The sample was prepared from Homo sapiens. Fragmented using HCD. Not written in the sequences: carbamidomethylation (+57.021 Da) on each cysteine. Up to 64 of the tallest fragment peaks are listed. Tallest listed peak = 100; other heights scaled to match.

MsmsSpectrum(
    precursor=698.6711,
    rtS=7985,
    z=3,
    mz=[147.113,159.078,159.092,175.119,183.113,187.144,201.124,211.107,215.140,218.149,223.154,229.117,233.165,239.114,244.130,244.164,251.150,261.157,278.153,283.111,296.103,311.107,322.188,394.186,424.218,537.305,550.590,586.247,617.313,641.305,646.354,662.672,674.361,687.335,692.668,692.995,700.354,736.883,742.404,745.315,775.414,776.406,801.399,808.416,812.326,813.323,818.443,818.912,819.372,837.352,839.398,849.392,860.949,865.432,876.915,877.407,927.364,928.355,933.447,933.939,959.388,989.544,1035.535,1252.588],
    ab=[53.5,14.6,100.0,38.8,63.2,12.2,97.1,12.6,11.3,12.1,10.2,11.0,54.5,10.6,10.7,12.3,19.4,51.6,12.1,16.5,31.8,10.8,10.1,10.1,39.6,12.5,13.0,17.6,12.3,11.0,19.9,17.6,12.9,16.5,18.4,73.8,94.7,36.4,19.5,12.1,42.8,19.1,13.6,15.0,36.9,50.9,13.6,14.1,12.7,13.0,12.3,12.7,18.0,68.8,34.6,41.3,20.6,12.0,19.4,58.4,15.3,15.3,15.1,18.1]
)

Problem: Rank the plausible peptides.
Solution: EVDDYHAFQTLTHIYNK
Posterior probability: 0.99

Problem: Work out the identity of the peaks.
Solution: 147.113 (y1), 201.124 (a2), 211.107 (b2-H2O), 229.117 (b2), 244.130 (y2-NH3), 261.157 (y2), 424.218 (y3), 537.305 (y4), 674.361 (y5), 692.668 (parent-H2O+++), 692.995 (parent-NH3+++), 736.883 (y12++), 775.414 (y6), 812.326 (b7-H2O), 933.447 (y15++), 959.388 (b8-H2O), 989.544 (y8)

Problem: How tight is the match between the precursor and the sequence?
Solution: By calculation the m/z is 698.6691, which means an error of +2.9 ppm.

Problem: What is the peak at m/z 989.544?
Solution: mz=989.544; ion=y8; description=the last 8 residues (TLTHIYNK), charge 1+

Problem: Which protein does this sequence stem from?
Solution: UDP-glucose:glycoprotein glucosyltransferase 1 (UGGT1, Q9NYU2), residues 561 to 577.

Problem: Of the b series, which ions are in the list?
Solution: b2.